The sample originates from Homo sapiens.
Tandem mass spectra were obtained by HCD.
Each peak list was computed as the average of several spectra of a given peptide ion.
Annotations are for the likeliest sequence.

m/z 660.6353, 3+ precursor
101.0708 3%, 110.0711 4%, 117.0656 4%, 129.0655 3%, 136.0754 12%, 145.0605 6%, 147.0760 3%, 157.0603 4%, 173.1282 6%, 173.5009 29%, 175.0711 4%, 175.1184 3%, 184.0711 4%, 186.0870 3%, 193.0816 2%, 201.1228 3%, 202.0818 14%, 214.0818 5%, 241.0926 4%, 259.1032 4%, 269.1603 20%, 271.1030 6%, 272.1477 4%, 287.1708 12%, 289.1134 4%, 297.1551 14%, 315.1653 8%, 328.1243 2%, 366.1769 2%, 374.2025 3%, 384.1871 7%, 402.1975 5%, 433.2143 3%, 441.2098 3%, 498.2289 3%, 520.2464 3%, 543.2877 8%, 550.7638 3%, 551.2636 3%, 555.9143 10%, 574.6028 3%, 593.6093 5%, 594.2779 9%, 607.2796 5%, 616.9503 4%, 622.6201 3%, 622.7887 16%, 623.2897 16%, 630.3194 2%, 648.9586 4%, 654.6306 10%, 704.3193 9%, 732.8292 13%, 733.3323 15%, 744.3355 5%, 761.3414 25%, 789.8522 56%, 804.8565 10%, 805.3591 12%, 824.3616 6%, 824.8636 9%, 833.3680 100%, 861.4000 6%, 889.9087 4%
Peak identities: imm. H at 110.0711 | GS-CO internal at 117.0656 | imm. Y at 136.0754 | GS internal at 145.0605 | SS-CO internal at 147.0760 | SS-H2O internal at 157.0603 | SI-CO internal at 173.1282 | SS internal at 175.0711 | b3-H2O+ at 184.0711 | SI internal at 201.1228 | b3+ at 202.0818 | SGGG internal at 259.1032 | a4+ at 287.1708 | SSGG internal at 289.1134 | b4-H2O+ at 297.1551 | b4+ at 315.1653 | a5+ at 374.2025 | b5-H2O+ at 384.1871 | b5+ at 402.1975 | y5+ at 433.2143 | b6-H2O+ at 441.2098 | b7-H2O+ at 498.2289 | y13++ at 550.7638 | y13++ isotope at 551.2636 | y21+++ at 593.6093 | y14++ at 594.2779 | y22+++ at 622.6201 | y15++ at 622.7887 | y15++ isotope at 623.2897 | parent-H2O+++ at 654.6306 | y16++ at 704.3193 | y17++ at 732.8292 | y17++ isotope at 733.3323 | y18++ at 761.3414 | y19++ at 789.8522 | y20-H2O++ at 824.3616 | y20-H2O++ isotope at 824.8636 | y20++ at 833.3680 | y21++ at 889.9087
Peptide candidates:
#1 GGSISGGGYGSGGGKHSSGGGSRG: good, 90%
Mods: none
Formula: C77H122N30O32
Calculated mass: 1978.8841 Da
Explained intensity: 73%
Cleavages seen: 11 of 23
Stretches of unproven order: G12-G19, G20-G24